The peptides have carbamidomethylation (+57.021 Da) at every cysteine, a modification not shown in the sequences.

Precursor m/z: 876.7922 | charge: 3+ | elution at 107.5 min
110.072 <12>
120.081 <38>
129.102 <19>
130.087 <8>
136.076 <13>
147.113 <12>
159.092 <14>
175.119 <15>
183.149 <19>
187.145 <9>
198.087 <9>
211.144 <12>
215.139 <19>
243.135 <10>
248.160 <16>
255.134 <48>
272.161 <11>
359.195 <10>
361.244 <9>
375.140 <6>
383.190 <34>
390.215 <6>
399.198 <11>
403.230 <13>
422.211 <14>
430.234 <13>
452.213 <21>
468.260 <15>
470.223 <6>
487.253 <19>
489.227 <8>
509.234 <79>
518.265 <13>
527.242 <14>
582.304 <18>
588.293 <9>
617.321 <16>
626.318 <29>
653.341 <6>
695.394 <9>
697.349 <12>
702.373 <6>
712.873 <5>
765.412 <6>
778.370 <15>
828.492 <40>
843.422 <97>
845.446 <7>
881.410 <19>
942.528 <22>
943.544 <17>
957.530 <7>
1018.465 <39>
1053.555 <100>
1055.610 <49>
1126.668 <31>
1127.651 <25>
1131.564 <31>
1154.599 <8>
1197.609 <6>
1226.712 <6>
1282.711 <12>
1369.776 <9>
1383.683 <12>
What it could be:
1. EIFQNIHHIITGATPLPEVDVER: 0.90
Modifications: none | Mass error: -6.1 ppm | Explained intensity: 30% | Backbone bonds with an ion: 9 of 22 | Measured neutral mass: 2627.355 Da
Peak identities: {"y1": 175.119, "y3": 403.230, "y5": 617.321, "y7": 843.422, "y7(2+)": 422.211, "y9": 1053.555, "y10": 1154.599, "b2": 243.135, "b4": 518.265, "b12(2+)": 702.373, "a2": 215.139, "int ITG": 272.161, "immonium H": 110.072, "immonium F": 120.081}

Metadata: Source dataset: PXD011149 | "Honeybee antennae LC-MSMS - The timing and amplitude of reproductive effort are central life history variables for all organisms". The sample originates from Apis mellifera. Peptides were produced with trypsin as the protease. The peptides were measured on Q Exactive.